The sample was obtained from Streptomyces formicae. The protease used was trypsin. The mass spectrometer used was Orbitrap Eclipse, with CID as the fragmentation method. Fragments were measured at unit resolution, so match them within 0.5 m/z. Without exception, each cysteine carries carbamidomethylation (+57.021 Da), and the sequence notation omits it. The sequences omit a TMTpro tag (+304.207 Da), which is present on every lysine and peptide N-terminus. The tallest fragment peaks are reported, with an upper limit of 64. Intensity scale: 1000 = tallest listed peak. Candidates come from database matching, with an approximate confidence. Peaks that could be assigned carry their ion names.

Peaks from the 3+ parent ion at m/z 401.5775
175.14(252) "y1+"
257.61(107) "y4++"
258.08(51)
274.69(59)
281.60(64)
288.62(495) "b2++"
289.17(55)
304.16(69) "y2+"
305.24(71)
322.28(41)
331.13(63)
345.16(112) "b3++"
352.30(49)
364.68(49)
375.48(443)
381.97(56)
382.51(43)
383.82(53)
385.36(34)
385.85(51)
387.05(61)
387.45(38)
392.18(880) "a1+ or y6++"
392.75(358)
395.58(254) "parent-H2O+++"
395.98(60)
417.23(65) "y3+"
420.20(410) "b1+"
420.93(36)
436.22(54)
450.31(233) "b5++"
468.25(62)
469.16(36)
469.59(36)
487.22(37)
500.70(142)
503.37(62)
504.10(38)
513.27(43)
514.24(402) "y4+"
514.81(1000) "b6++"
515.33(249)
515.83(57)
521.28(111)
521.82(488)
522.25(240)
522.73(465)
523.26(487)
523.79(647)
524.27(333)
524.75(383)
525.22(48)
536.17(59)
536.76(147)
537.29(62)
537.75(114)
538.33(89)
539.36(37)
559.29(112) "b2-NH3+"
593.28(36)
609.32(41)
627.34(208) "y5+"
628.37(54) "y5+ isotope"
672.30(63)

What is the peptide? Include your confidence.
- DRLPLER | 0.99

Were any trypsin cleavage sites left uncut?
After R2; 1 in total.

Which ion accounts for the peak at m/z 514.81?
Peak m/z 514.81 -> b6++: the first 6 residues (DRLPLE), charge 2+.